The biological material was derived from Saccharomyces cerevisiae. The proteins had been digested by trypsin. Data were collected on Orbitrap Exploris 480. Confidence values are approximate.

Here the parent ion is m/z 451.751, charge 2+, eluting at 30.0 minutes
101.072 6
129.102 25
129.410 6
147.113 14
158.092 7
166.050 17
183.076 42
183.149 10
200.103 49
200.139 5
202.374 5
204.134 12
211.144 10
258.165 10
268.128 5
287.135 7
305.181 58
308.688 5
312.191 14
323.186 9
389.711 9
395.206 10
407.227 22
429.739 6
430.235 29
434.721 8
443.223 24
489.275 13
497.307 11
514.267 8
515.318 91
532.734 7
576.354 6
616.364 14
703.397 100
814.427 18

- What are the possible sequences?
  AQSTPITGK [0.99]

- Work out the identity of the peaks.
  imm. Q = 101.072; y1-18 = 129.102; y1 = 147.113; b2-17 = 183.076; internal-PI-28 = 183.149; b2 = 200.103; y2 = 204.134; internal-PI = 211.144; y5(2+) = 258.165; b3 = 287.135; y3 = 305.181; y6(2+) = 308.688; internal-TPI = 312.191; y8-18(2+) = 407.227; y5-18 = 497.307; y5 = 515.318; y6 = 616.364; y7 = 703.397; y8-17 = 814.427